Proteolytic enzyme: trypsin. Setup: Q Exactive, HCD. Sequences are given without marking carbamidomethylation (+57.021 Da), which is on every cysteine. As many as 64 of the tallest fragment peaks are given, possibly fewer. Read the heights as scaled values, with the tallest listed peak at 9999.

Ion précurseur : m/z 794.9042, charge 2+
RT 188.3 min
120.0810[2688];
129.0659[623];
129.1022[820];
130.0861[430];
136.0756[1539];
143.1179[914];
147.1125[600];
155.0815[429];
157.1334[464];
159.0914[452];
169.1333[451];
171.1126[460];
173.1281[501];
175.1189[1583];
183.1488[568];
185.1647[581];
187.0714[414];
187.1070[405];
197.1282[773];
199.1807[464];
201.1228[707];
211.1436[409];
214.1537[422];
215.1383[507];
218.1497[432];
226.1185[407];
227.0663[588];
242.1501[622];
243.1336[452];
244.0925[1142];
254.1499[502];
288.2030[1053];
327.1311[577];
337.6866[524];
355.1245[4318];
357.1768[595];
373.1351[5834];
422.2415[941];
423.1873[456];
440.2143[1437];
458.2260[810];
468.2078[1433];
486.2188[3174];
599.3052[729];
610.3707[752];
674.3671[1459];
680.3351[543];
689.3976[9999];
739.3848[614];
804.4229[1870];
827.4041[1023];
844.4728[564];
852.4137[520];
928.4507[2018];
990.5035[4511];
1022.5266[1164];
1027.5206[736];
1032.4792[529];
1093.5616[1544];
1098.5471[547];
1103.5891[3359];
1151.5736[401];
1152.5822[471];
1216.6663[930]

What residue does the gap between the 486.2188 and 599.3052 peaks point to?
Observed 113.0864, residue mass 113.0841, matched to leucine or isoleucine (L/I).

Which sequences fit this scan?
EDQIIWDPGLGFAK (confidence 0.99)

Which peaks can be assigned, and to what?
{"y1+": 147.1125, "y2+": 218.1497, "y4+": 422.2415, "y7+": 689.3976, "y8+": 804.4229, "y9+": 990.5035, "y10+": 1103.5891, "y11+": 1216.6663, "b3+": 373.1351, "b4+": 486.2188, "b5+": 599.3052, "y1-H2O+": 129.1022, "y1-NH3+": 130.0861, "y2-NH3+": 201.1228, "b2-H2O+": 227.0663, "b3-H2O+": 355.1245, "b4-H2O+": 468.2078, "a4+": 458.2260, "internal GL-CO": 143.1179, "internal PG": 155.0815, "internal GL": 171.1126, "internal QI-CO": 214.1537, "internal QI": 242.1501, "internal DQ": 244.0925, "internal DQI": 357.1768, "immonium F": 120.0810, "immonium W": 159.0914}

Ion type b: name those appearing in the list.
b3, b4 and b5.

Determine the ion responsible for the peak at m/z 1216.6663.
The signal at m/z 1216.6663 corresponds to y11+, namely the last 11 residues (IIWDPGLGFAK), charge 1+.

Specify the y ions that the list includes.
y1, y2, y4, y7, y8, y9, y10 and y11.

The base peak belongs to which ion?
The peak at m/z 689.3976 is the ion y7+, which here means the last 7 residues (PGLGFAK), charge 1+.